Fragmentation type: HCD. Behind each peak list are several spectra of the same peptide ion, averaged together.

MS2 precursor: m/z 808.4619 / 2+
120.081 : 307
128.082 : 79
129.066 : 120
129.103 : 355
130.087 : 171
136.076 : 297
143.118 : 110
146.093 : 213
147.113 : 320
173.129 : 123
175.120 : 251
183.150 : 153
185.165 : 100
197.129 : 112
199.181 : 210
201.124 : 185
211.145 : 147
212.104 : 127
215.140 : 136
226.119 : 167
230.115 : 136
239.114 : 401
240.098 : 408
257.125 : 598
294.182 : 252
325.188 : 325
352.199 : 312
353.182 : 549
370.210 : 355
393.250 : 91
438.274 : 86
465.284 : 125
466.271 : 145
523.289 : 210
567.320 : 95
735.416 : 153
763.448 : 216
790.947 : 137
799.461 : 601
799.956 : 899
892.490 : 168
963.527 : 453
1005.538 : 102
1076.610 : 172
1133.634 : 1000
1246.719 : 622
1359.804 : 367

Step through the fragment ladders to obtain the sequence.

Precursor: m/z 808.4619; charge: 2+; neutral mass: 1614.909 Da.

y fragments, read from the C-terminus, starting with one water and one proton (19.018):
y1 147.113: +128.095 = K
y2 294.182: +147.069 = F
y3 393.250: +99.068 = V
y? 763.448: +370.198 = a gap of unknown composition
y? 892.490: +129.042 = E
y? 963.527: +71.037 = A
y? 1076.610: +113.083 = L/I
y? 1133.634: +57.024 = G
y? 1246.719: +113.085 = L/I
y? 1359.804: +113.085 = L/I
From the last y ion up to MH+: 256.11 = possibly Q + Q

b ladder, starting at 1.007 for a proton, read from the N-terminus:
b2 257.125: +256.118 = possibly Q + Q
b3 370.210: +113.085 = L/I

Putting the steps together: [gap 256.118]LLGLAE[gap 370.198]VFK. This is not a full sequence. L stands for leucine or isoleucine, which have the same mass.

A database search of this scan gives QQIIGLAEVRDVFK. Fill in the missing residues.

Gap 256.118 -> QQ (256.117)
Gap 370.198 -> VRD (370.196)
Total: 1614.909 Da calculated, 1614.909 Da from the precursor.

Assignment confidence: high
Marked peaks: 120.081 (imm. F), 129.103 (y1-H2O), 130.087 (y1-NH3), 147.113 (y1), 239.114 (b2-H2O), 240.098 (b2-NH3), 257.125 (b2), 294.182 (y2), 352.199 (b3-H2O), 353.182 (b3-NH3), 370.210 (b3), 393.250 (y3), 465.284 (b4-H2O), 466.271 (b4-NH3), 523.289 (b5-NH3), 567.320 (y10 2+), 735.416 (b13 2+), 763.448 (y6), 799.461 (parent-H2O 2+), 799.956 (parent-NH3 2+), 892.490 (y7), 963.527 (y8), 1076.610 (y9), 1133.634 (y10), 1246.719 (y11), 1359.804 (y12)